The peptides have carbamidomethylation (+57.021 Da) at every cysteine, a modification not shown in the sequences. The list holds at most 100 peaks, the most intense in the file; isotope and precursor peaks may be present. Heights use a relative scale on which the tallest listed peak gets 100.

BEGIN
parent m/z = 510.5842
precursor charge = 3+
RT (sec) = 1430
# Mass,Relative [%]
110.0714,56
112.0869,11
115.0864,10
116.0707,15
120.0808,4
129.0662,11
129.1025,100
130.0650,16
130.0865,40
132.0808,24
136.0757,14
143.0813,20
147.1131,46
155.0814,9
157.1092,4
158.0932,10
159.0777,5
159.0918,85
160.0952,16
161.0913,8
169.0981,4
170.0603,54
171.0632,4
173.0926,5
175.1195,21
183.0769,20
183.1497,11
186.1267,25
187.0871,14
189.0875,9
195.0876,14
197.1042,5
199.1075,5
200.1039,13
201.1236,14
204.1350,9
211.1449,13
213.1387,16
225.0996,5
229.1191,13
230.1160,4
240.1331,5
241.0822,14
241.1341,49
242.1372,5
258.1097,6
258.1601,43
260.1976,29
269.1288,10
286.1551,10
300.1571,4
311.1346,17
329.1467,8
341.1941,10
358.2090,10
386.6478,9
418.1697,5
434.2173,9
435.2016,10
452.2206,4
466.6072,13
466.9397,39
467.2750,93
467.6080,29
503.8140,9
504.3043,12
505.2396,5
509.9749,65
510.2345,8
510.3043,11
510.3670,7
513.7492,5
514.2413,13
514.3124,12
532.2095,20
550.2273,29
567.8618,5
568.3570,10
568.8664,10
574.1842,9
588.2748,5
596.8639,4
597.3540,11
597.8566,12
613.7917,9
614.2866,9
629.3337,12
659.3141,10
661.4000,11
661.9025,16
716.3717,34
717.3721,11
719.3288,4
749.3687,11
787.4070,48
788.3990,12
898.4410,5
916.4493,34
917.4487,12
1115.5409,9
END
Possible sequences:
  WVEAQEASDRPGGK (secure)
Chemical formula: C65H100N20O23; Calculated mass: 1528.7270 Da; Precursor mass error: +2.4 ppm; Bonds covered: 10 of 13; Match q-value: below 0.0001; Source protein: Uncharacterized protein (TGRH88_081980, A0A7J6K4I6); Organism: Toxoplasma gondii; Precursor neutral mass: 1528.731 Da; Residues whose order the peaks leave open: W1-V2, A4-Q5, P11-G12
Peak annotations:
  112.0869 imm R-NH3
  129.1025 y1-H2O
  130.0865 y1-NH3
  147.1131 y1
  159.0918 imm W
  160.0952 imm W+i
  204.1350 y2
  258.1601 a2
  286.1551 b2
  300.1571 internal VEA
  311.1346 internal EAQ-H2O
  329.1467 internal EAQ
  358.2090 y4
  513.7492 y10-H2O(2+)
  514.2413 y10-NH3(2+)
  514.3124 y5
  613.7917 y12-H2O(2+)
  614.2866 b5
  629.3337 y6
  716.3717 y7
  717.3721 y7+i
  787.4070 y8
  898.4410 y9-H2O
  916.4493 y9
  917.4487 y9+i
  1115.5409 y11

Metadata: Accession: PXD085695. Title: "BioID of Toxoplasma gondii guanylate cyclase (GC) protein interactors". The sample material stems from Toxoplasma gondii RH. Sample conditions: strain: RH; material: tachyzoites (purified from human foreskin fibroblasts); treatment: biotin 160 µM; time: 18 h; medium: D10 medium on human foreskin fibroblasts; extract: streptavidin pull-down of biotinylated proteins, on-bead trypsin digest. Proteolysis was carried out with trypsin. For these measurements the instrument was Q Exactive.